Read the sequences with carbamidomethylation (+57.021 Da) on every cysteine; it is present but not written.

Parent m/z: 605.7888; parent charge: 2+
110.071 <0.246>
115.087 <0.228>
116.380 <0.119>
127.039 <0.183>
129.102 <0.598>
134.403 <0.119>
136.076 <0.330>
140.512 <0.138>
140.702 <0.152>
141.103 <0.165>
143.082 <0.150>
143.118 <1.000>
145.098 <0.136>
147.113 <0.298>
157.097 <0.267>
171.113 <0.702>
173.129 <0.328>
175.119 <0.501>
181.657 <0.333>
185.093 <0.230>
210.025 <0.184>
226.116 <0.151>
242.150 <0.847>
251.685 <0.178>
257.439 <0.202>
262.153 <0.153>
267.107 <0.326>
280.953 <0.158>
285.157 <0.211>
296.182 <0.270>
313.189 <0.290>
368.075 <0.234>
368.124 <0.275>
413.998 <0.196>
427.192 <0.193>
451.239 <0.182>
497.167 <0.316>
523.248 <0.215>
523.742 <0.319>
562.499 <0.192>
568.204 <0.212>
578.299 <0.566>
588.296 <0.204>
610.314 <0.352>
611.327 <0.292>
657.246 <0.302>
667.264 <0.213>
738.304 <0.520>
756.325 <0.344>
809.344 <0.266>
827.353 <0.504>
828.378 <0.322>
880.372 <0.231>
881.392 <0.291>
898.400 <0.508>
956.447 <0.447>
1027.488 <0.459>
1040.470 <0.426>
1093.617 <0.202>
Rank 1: AVAAAAVDDHEAA
Confidence: 99%
Chemical formula: C50H79N15O20
Theoretical neutral mass: 1209.5626 Da
Precursor error: +0.4 ppm
Share of listed intensity explained: 41%
Cleavages seen: 7 of 12
Source protein: Possible resolvase (Rv0605, I6Y890)
Position in protein: 190-202
Observed mass: 1209.563 Da
Order not shown by the fragments: A1-V2, H10-A13
Matched peaks:
y(4): 427.19
y(6): 657.25
y(7): 756.33
y(8): 827.35
y(9): 898.40
y(11): 1040.47
b(2): 171.11
b(3): 242.15
b(4): 313.19
y(2)-H2O: 143.08
y(7)-H2O: 738.30
y(8)-H2O: 809.34
y(9)-H2O: 880.37
a(2): 143.12
AAAA internal: 285.16
DDH internal: 368.12
DDHE internal: 497.17
imm H: 110.07

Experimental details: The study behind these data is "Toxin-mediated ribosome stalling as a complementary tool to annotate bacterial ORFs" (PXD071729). Derived from Mycobacterium tuberculosis H37Rv. The protease used was trypsin. Spectrometer: Orbitrap Eclipse.